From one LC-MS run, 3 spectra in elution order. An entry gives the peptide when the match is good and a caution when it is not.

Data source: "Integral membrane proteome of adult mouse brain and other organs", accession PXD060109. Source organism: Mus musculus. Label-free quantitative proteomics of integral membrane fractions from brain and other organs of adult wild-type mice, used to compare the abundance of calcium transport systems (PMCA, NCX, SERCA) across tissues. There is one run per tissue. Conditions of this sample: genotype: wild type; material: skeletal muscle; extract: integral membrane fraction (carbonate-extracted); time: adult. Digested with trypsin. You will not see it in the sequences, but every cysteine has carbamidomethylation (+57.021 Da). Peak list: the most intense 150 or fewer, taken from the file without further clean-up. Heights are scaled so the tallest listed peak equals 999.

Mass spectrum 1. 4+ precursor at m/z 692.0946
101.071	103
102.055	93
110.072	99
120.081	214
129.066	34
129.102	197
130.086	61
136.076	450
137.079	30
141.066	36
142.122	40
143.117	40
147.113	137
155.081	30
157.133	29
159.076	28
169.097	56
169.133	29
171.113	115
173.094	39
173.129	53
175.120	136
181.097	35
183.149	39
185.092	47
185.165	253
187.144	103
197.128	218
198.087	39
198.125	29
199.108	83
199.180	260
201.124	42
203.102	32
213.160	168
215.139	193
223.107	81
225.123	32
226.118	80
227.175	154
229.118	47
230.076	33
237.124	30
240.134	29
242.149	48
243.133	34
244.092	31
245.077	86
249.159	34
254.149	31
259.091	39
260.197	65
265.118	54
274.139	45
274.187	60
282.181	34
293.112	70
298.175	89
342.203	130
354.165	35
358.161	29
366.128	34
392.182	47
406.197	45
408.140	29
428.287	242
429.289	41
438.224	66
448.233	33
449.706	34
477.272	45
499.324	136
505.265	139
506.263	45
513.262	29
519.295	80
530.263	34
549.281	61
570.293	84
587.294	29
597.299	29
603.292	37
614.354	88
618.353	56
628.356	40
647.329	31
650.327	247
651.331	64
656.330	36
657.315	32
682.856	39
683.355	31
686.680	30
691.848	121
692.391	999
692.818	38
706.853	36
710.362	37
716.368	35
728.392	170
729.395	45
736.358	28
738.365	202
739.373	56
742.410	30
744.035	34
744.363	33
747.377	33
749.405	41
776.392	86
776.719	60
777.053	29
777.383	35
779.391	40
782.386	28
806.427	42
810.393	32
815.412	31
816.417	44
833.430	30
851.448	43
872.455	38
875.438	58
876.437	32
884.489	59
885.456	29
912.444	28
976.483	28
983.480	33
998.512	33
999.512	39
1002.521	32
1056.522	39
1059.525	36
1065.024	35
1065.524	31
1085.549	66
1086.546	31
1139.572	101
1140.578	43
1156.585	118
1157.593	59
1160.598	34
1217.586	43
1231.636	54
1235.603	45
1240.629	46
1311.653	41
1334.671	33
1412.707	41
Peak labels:
immonium Q	101.07
immonium E	102.06
immonium F	120.08
y1-H2O	129.10
y1-NH3	130.09
y1	147.11
a2	185.17
b2	213.16
internal-GDG	230.08
internal-APA	240.13
y2	260.20
internal-PAL	282.18
b3	342.20
y4	428.29
y4 13C	429.29
y5	499.32
y12-H2O^2+	570.29
y6	614.35
y7	728.39
y7 13C	729.40
y9	884.49
y10	999.51
y11	1056.52
y12-H2O	1139.57
y12-H2O 13C	1140.58
y14-CH4SO	1311.65
y15-CH4SO	1412.71
Peptide matches:
1. IVENLQSFNEITAM(+15.99)TGDGVNDAPALK selected as M+2 [90%]

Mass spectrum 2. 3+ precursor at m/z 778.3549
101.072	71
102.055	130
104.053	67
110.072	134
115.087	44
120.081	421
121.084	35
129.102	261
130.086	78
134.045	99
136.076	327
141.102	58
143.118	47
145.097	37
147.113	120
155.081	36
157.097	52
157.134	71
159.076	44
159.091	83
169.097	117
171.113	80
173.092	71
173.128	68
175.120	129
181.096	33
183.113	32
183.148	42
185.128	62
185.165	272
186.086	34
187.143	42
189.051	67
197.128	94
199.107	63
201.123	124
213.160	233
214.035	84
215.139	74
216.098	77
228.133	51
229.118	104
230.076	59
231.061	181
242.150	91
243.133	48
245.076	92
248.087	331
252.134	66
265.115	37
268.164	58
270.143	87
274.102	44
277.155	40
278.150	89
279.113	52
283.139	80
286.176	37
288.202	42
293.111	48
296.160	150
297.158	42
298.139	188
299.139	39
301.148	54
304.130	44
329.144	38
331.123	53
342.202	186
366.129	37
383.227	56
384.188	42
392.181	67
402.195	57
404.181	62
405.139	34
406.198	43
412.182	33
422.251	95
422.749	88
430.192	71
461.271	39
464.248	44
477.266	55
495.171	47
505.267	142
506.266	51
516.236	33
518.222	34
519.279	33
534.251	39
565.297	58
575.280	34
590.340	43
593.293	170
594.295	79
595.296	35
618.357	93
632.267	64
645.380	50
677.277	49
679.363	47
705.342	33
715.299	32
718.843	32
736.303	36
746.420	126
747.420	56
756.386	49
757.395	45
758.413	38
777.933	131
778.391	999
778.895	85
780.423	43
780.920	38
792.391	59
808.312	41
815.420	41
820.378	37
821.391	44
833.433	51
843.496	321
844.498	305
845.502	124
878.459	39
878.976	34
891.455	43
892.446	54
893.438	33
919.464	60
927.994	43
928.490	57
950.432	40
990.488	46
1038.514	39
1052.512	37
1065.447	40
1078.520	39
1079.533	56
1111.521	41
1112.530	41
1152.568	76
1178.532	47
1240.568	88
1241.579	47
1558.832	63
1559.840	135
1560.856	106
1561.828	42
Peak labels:
immonium Q	101.07
immonium E	102.06
immonium M	104.05
y1	134.05
immonium Y	136.08
a2	185.17
b2	213.16
y2-H2O	230.08
y2-NH3	231.06
y2	248.09
internal-ITA-H2O	268.16
internal-TGD	274.10
internal-ITA	286.18
internal-TAM	304.13
y3-H2O	329.14
internal-TGDG	331.12
b3	342.20
internal-SYD	366.13
internal-VEY	392.18
y4	404.18
internal-EYL	406.20
internal-SYDE	495.17
b4	505.27
b4 13C	506.27
b5	618.36
y7	677.28
b6	746.42
b6 13C	747.42
y8	808.31
b7-H2O	815.42
b7	833.43
b9	1111.52
b9 13C	1112.53
b10	1240.57
b10 13C	1241.58
Peptide matches:
1. IVEYLQSYDEITAMTGDGVND [99%]

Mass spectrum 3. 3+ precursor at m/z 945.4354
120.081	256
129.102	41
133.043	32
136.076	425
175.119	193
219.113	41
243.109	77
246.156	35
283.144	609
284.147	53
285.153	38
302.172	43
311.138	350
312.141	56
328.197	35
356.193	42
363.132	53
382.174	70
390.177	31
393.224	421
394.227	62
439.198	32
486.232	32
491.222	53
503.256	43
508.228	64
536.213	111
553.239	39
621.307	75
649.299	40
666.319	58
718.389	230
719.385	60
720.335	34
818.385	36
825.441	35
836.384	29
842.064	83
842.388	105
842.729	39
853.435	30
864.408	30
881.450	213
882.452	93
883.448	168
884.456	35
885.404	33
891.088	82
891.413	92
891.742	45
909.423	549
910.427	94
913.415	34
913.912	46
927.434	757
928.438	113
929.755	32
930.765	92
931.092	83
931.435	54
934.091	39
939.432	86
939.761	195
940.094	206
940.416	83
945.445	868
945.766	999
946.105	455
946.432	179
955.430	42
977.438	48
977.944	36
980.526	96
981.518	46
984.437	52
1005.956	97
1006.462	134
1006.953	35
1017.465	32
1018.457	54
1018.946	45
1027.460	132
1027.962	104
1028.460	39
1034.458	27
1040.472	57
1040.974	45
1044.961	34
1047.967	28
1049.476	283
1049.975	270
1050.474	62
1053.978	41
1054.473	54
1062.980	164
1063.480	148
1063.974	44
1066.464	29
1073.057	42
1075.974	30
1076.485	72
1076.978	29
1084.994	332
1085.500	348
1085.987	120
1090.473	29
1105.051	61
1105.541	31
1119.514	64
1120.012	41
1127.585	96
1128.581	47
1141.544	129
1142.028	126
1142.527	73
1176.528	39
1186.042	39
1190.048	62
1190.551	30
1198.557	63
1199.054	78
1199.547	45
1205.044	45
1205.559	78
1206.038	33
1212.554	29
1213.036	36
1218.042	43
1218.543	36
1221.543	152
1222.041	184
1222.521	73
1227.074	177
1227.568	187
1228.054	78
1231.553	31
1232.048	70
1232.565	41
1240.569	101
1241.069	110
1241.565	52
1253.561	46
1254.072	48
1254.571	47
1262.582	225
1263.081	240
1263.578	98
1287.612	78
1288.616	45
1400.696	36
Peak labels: none made
Peptide matches: unknown